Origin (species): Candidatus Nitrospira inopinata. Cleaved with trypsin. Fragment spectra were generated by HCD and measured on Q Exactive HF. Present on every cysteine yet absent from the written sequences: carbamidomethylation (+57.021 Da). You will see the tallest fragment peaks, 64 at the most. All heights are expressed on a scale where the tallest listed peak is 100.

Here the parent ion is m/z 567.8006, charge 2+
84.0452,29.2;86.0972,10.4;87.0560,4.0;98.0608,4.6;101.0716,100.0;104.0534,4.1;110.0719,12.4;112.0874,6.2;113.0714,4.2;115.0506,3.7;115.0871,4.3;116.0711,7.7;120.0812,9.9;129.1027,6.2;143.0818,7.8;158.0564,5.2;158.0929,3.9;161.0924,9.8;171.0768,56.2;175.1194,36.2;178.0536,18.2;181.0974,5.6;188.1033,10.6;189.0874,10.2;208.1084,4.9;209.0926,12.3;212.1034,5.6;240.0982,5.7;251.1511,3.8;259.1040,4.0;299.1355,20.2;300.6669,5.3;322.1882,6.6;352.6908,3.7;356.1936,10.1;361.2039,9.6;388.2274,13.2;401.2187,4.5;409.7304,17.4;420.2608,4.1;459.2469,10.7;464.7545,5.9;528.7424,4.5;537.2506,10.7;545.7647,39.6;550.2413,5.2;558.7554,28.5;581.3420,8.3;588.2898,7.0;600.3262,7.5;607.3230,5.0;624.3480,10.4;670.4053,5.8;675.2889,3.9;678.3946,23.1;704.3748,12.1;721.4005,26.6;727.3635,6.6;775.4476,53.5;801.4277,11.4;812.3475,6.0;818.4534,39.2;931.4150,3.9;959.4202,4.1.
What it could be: {"STQPPPK[Carbamyl]HLS": 0.90}
Calculated monoisotopic mass: 1133.5829 Da
Protein match: NADH-quinone oxidoreductase subunit I (nuoI, A0A0S4KNZ8)
Position in protein: 186-195
Taxon: Candidatus Nitrospira
Annotated peaks:
356.19: y3
624.35: y5
721.40: y6
361.20: y6++
818.45: y7
409.73: y7++
189.09: b2
607.32: y5-NH3
704.37: y6-NH3
352.69: y6-NH3++
801.43: y7-NH3
401.22: y7-NH3++
464.75: y8-H2O++
171.08: b2-H2O
299.14: b3-H2O
161.09: a2
600.33: int. PPPK[Carbamyl]H
84.05: imm. Q-NH3
86.10: imm. L/I
101.07: imm. Q
110.07: imm. H